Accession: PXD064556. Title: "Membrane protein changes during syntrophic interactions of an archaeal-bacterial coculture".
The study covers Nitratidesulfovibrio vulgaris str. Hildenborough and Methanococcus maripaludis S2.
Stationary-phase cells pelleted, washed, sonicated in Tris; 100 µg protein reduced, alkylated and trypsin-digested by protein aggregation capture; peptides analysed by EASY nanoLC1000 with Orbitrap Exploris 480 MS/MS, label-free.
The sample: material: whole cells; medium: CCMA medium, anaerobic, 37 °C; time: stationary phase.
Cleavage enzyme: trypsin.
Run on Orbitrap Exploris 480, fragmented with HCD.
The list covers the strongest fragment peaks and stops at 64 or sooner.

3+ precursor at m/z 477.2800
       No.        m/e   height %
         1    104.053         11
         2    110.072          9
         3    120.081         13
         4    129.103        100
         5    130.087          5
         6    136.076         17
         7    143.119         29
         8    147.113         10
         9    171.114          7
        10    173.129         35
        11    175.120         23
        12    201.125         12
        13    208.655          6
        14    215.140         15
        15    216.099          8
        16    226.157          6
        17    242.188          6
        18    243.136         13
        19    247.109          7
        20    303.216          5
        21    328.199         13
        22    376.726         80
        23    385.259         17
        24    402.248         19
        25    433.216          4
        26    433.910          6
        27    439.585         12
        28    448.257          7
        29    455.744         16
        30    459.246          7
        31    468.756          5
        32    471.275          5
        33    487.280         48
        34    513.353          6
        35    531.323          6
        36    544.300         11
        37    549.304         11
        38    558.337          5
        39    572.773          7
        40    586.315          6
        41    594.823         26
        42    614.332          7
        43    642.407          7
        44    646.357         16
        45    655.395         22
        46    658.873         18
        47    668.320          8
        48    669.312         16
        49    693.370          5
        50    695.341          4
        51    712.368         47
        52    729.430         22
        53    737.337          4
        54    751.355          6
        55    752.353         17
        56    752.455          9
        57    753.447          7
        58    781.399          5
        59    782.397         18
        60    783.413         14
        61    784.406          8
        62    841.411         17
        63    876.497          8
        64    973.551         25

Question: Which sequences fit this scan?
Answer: LKTNPFSEKPIR
ID confidence: 0.99

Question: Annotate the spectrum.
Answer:
* 120.081 = F immonium
* 175.120 = y1+
* 242.188 = b2+
* 385.259 = y3+
* 439.585 = y11+++
* 459.246 = b8++
* 471.275 = p-H2O+++
* 487.280 = y8++
* 513.353 = y4+
* 544.300 = y9++
* 586.315 = y10-NH3++
* 594.823 = y10++
* 658.873 = y11++
* 729.430 = y6+
* 876.497 = y7+
* 973.551 = y8+